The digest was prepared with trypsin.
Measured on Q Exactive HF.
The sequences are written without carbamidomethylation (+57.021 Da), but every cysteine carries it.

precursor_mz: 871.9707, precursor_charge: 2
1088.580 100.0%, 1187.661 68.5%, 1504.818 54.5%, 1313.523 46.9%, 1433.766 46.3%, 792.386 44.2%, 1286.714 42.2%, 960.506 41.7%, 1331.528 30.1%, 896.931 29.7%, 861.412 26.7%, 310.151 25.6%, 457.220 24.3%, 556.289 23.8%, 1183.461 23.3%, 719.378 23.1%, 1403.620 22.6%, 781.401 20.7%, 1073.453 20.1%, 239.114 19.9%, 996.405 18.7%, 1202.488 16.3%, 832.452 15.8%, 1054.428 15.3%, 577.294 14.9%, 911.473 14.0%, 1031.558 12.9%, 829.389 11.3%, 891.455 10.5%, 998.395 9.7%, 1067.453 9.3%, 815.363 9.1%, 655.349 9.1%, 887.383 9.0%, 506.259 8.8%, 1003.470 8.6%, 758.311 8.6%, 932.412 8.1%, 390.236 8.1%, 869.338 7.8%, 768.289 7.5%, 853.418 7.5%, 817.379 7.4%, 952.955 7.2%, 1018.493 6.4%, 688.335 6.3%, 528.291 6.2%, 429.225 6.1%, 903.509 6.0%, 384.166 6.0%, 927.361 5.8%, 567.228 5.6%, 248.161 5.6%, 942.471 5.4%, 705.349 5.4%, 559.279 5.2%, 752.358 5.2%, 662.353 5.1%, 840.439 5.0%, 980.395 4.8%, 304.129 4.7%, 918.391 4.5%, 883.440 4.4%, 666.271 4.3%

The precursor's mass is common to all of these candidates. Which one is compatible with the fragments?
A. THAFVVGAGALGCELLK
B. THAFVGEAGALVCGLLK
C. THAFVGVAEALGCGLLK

Selected: A, THAFVVGAGALGCELLK. Matched ions (b and y): 18 for A, 9 for B and 11 for C.

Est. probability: 99%
Fragment assignments: 239.114 b2, 310.151 b3, 429.225 a4, 457.220 b4, 528.291 a5, 556.289 b5, 655.349 b6, 662.353 y5, 719.378 y6, 832.452 y7, 840.439 b9, 903.509 y8, 911.473 b10, 960.506 y9, 1031.558 y10, 1088.580 y11, 1187.661 y12, 1286.714 y13, 1433.766 y14, 1504.818 y15